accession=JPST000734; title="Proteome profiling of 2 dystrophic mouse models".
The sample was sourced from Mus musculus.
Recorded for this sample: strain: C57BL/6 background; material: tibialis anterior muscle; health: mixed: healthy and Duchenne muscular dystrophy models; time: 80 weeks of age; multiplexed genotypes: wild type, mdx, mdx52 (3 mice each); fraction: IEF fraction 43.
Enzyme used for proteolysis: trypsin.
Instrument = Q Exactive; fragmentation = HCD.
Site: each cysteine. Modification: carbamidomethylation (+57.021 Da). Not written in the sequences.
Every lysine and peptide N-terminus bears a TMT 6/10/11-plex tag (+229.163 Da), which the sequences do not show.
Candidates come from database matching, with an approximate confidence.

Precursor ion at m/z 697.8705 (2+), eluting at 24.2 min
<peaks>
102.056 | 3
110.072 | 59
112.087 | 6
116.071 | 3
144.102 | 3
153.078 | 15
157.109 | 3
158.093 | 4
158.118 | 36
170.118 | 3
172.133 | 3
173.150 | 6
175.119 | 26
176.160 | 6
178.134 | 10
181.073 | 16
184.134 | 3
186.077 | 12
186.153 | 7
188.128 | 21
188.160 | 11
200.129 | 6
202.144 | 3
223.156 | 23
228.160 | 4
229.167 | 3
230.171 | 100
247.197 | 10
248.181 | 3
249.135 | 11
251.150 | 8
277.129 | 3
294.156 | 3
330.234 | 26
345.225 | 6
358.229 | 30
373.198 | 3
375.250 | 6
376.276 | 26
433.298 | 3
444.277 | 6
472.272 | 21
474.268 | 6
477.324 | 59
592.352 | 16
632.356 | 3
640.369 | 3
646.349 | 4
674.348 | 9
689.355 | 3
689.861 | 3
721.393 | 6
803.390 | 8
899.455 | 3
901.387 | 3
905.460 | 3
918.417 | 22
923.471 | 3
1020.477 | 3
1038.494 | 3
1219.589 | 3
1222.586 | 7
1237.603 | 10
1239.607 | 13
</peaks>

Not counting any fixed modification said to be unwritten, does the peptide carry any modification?
Yes, specifically oxidation on W3.

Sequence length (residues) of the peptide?
Residue count: 7.

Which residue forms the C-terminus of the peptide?
It is lysine (K).

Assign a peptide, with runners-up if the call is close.
QNW[+15.9949]EDTK
ID confidence: 0.90

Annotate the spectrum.
230.17: whole tag, 477.32: y2, 358.23: b1, 376.28: y1, 330.23: a1, 918.42: b5, 472.27: b2, 592.35: y3, 674.35: b3, 803.39: b4, 444.28: a2, 721.39: y4, 646.35: a3, 1020.48: y6-NH3, 905.46: y5-H2O, 689.86: p-NH3++ 13C, 923.47: y5, 901.39: b5-NH3, 689.36: p-NH3++, 102.06: Imm-E

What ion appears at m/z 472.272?
m/z 472.272 is assigned as b2, that is, the first 2 residues (QN), charge 1+.